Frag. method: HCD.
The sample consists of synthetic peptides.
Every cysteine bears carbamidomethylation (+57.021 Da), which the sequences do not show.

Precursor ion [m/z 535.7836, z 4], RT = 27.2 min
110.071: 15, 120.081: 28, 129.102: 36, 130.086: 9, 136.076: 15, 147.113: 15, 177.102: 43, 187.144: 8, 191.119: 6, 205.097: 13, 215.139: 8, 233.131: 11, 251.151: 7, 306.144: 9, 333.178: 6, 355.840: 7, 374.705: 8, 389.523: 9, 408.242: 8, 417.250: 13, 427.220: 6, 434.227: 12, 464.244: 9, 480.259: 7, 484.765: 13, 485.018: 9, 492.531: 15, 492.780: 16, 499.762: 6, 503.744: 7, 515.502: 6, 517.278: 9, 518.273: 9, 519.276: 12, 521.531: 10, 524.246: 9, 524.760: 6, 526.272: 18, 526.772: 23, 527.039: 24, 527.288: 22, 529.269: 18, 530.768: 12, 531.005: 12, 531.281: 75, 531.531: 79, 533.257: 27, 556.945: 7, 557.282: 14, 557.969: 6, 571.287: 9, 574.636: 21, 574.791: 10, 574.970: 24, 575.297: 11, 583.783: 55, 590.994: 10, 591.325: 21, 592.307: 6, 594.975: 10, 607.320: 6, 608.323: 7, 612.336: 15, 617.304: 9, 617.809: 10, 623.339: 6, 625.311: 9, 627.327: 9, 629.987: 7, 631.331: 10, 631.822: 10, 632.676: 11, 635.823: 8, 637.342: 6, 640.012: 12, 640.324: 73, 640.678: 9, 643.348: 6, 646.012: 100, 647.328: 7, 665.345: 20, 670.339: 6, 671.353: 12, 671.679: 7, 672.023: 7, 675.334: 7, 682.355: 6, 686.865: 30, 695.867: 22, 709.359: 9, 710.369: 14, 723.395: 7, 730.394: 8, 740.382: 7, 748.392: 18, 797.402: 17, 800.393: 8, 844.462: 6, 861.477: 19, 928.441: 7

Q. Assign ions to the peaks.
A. 147.113: y1 | 333.178: y3 | 434.227: y4 | 571.287: y5 | 800.393: y7 | 928.441: y8 | 533.257: y9(2+) | 355.840: y9(3+) | 583.783: y10(2+) | 389.523: y10(3+) | 640.324: y11(2+) | 427.220: y11(3+) | 740.382: y13(2+) | 797.402: y14(2+) | 574.636: y15(3+) | 612.336: y16(3+) | 646.012: y17(3+) | 484.765: y17(4+) | 521.531: y18(4+) | 205.097: b2 | 306.144: b3 | 748.392: b7 | 374.705: b7(2+) | 861.477: b8 | 665.345: b18(3+) | 129.102: y1-H2O | 130.086: y1-NH3 | 524.246: y9-H2O(2+) | 631.822: y11-NH3(2+) | 643.348: b6-H2O | 730.394: b7-H2O | 844.462: b8-NH3 | 177.102: a2 | 531.281: prec-H2O(4+) | 531.531: prec-NH3(4+) | 187.144: internal TL-CO | 215.139: internal TL | 480.259: internal ITHQ | 110.071: imm H | 120.081: imm F | 485.018: y17(4+) isotope | 574.970: y15(3+) isotope

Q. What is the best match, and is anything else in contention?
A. GFTLKNSLITHQQTHTGEK
Probability: 99%